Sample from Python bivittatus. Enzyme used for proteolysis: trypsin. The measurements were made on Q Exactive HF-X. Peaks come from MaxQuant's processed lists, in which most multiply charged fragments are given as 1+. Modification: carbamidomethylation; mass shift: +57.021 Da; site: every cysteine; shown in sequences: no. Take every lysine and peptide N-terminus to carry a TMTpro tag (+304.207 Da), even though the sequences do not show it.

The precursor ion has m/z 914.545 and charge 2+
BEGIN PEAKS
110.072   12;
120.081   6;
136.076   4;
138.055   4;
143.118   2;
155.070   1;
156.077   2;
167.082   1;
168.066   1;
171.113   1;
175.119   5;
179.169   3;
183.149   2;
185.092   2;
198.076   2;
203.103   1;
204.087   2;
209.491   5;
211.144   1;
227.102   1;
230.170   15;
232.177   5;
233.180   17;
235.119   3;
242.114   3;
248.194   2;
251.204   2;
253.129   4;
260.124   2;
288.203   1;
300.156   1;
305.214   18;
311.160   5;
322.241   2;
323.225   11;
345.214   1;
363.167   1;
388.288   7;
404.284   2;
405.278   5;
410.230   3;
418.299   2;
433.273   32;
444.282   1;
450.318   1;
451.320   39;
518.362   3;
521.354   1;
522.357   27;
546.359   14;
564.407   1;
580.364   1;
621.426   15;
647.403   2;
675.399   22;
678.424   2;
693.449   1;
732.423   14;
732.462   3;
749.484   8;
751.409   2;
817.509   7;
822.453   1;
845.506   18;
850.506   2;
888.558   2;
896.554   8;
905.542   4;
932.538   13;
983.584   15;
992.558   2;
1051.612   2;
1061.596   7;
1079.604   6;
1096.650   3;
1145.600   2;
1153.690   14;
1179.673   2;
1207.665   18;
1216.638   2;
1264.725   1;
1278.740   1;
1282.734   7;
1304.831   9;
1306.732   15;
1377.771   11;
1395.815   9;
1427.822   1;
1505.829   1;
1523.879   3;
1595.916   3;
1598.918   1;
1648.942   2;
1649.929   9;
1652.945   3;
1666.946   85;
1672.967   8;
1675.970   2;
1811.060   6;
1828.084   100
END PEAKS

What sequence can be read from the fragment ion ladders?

A neutral mass of 1827.075 Da follows from the precursor at m/z 914.545 with charge 2+.

The y series goes from the C-terminus, and its starting value is water plus a proton (19.018):
y1 451.320: +432.302 = K(+304.21)
y2 522.357: +71.037 = A
y3 621.426: +99.069 = V
y4 749.484: +128.058 = Q
y5 896.554: +147.070 = F
y6 983.584: +87.030 = S
y8 1153.690: +170.106 = a gap consistent with A + V, or G + L/I
y9 1282.734: +129.044 = E
y10 1395.815: +113.081 = L/I
Last y ion to MH+: 432.27 = Q with the terminal +304.21

b ladder (N-terminus first), start = proton (1.007):
b1 433.273: +432.266 = Q with the terminal +304.21
b2 546.359: +113.086 = L/I
b3 675.399: +129.040 = E
b4 732.423: +57.024 = G
b5 845.506: +113.083 = L/I
b6 932.538: +87.032 = S
b7 1079.604: +147.066 = F
b8 1207.665: +128.061 = Q
b9 1306.732: +99.067 = V
b10 1377.771: +71.039 = A
From the last b ion up to MH+ less water: 432.30 = K(+304.21)

So the match is QLEGLSFQVAK, and its mass works out to 1827.075 Da. Caveat: nothing in these steps tells L from I.

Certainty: 99%
Interpreted peaks: 120.081 Imm-F, 143.118 internal GL-CO, 171.113 internal GL, 300.156 internal LEG, 305.214 intact tag, 363.167 internal SFQ, 405.278 a1, 433.273 b1, 451.320 y1, 518.362 a2, 522.357 y2, 546.359 b2, 621.426 y3, 647.403 a3, 675.399 b3, 732.423 b4, 732.462 y4-NH3, 749.484 y4, 817.509 a5, 845.506 b5, 896.554 y5, 905.542 parent-H2O^2+, 932.538 b6, 983.584 y6, 1051.612 a7, 1061.596 b7-H2O, 1079.604 b7, 1153.690 y8, 1179.673 a8, 1207.665 b8, 1264.725 y9-H2O, 1278.740 a9, 1282.734 y9, 1306.732 b9, 1377.771 b10, 1395.815 y10, 1828.084 parent